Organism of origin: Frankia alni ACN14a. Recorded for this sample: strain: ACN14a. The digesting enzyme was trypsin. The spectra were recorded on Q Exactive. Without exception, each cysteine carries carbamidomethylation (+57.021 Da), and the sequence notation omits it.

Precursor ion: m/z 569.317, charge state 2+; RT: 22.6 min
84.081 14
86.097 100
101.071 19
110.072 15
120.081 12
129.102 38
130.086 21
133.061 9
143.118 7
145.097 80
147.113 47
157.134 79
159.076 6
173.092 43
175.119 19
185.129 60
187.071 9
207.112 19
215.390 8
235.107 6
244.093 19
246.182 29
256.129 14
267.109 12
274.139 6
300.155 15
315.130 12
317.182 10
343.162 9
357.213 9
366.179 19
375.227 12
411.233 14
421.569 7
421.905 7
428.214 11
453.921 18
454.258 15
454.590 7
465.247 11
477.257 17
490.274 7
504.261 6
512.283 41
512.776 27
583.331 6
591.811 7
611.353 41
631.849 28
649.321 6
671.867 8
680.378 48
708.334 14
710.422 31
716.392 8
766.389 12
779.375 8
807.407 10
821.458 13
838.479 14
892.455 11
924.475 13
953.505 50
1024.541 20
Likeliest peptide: LADQVVHEVK, 0.99
PTMs: none | Intensity explained: 65% | Bonds covered: 9 of 9 | Protein: Chromosome partitioning protein parA (parA, Q0RAP1) | Observed mass: 1136.619 Da | Residues whose order the peaks leave open: none
Assigned peaks: y1+ 147.113; y2+ 246.182; y3+ 375.227; y4+ 512.283; y5+ 611.353; y6+ 710.422; y7+ 838.479; y8+ 953.505; y8++ 477.257; y9+ 1024.541; y9++ 512.776; b2+ 185.129; b3+ 300.155; b4+ 428.214; b8+ 892.455; y1-H2O+ 129.102; y1-NH3+ 130.086; y3-H2O+ 357.213; y7-NH3+ 821.458; y7-NH3++ 411.233; y9-NH3++ 504.261; a2+ 157.134; internal AD-CO 159.076; internal AD 187.071; internal DQ 244.093; internal HE 267.109; internal ADQ 315.130; internal DQV 343.162; internal VHE 366.179; internal VVHE 465.247; immonium K-NH3 84.081; immonium L/I 86.097; immonium Q 101.071; immonium H 110.072